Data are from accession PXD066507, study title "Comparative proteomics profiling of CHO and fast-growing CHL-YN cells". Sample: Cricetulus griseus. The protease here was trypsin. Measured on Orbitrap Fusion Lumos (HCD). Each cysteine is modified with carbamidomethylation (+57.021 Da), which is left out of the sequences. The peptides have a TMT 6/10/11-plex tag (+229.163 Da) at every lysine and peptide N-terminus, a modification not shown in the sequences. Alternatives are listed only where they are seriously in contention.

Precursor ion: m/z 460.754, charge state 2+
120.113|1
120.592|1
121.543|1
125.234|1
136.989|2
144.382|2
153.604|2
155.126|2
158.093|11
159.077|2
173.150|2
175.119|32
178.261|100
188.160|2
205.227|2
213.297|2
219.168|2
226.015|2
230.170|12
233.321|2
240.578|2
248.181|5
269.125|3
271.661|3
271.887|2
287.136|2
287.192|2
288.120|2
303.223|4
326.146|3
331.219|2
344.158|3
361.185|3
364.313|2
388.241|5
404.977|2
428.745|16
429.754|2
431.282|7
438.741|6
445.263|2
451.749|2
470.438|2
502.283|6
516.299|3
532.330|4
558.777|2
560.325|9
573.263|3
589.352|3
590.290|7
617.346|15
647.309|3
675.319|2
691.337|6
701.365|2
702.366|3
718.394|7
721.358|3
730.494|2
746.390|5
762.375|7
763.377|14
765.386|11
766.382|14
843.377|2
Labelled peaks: 175.119 is y1 +R | 361.185 is y3 +GE | 590.290 is y6 +GAT | 331.219 is b1 +T | 388.241 is b2 +G | 560.325 is b4 +AT | 617.346 is b5 +G | 746.390 is b6 +E | 158.093 is y1-NH3 | 287.136 is y2-NH3 | 344.158 is y3-NH3 | 573.263 is y6-NH3 | 303.223 is a1 | 431.282 is a3 | 532.330 is a4 | 589.352 is a5 | 718.394 is a6 | 451.749 is precursor-H2O²⁺ | 288.120 is int(TGE) | 230.170 is intact tag
Proposed peptide: TGATGER
Reliability: 0.85
Formula: C34[13C]4H66N11[15N]O14 | Calculated mass: 919.4926 Da | Cleavages seen: 5 of 6 | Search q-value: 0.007 | Precursor neutral mass: 919.493 Da